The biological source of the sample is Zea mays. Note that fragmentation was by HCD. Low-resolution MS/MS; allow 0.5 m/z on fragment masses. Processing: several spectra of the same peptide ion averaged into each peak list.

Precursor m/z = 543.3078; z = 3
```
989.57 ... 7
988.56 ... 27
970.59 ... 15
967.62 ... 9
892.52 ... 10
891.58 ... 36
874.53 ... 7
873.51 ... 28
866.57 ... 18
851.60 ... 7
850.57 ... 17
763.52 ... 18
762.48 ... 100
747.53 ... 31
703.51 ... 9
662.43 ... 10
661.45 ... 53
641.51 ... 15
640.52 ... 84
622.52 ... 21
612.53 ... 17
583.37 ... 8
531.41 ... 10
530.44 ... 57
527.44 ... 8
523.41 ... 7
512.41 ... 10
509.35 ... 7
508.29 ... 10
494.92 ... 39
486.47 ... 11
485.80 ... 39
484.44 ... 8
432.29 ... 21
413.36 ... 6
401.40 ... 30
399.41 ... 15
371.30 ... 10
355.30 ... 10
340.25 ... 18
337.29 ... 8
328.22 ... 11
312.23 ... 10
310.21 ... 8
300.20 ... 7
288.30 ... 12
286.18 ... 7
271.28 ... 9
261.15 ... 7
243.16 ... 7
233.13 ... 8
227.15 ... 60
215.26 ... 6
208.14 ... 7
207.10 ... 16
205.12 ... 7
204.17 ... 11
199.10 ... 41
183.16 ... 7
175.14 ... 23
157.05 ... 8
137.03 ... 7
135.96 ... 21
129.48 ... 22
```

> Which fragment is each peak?
y1 +R 175.14 | y2 +L 288.30 | y3 +L 401.40 | y4 +E 530.44 | y5 +M 661.45 | y6 +T 762.48 | y7 +E 891.58 | y8 +P 988.56 | y8^2+ 494.92 | b3 +KLI 355.30 | b6 +EGV 640.52 | b8 +PE 866.57 | b9 +T 967.62 | y4-18 512.41 | y7-18 873.51 | y8-18 970.59 | b3-18 337.29 | b5-18 523.41 | b6-18 622.52 | a6 612.53 | y2-17 or b5^2+ 271.28 | b4 or b9^2+ 484.44 | y4 isotope 531.41 | b6 isotope 641.51 | y5 isotope 662.43 | y6 isotope 763.52 | y7 isotope 892.52 | y8 isotope 989.57

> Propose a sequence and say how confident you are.
KLIEGVPETMELLR
Probability: 99%